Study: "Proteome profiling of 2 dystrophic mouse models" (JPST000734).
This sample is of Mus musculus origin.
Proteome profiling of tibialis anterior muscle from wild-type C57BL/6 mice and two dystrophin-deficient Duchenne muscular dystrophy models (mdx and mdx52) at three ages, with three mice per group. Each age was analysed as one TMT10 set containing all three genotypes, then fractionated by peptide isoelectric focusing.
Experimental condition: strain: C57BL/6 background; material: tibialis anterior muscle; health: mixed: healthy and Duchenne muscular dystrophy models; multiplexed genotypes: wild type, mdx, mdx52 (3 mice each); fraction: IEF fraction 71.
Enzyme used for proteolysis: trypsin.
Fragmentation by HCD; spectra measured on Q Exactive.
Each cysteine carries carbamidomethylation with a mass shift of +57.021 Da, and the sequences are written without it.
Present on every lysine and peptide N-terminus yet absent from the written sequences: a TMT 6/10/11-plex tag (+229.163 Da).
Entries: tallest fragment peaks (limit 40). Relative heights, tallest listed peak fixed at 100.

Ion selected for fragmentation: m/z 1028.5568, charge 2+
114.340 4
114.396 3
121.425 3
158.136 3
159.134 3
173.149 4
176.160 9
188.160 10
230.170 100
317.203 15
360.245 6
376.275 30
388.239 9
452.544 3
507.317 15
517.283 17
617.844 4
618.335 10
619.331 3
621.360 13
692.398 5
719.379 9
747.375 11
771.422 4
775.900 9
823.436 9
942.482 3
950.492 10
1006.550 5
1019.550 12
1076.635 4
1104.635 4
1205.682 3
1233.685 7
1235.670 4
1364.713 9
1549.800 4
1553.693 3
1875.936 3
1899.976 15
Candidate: SAETEKEMANMK (0.99)
Modified residues: only the fixed ones
Elemental formula: C78[13C]12H153N18[15N]3O28S2
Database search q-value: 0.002
Peak labels: 230.170 = cleaved tag, 317.203 = b_1, 360.245 = a_2, 376.275 = y_1, 388.239 = b_2, 507.317 = y_2, 517.283 = b_3, 618.335 = b_4, 621.360 = y_3, 692.398 = y_4, 719.379 = a_5, 747.375 = b_5, 823.436 = y_5, 1019.550 = prec-H2O++, 1076.635 = a_6, 1104.635 = b_6, 1205.682 = a_7, 1233.685 = b_7, 1364.713 = b_8, 1549.800 = b_10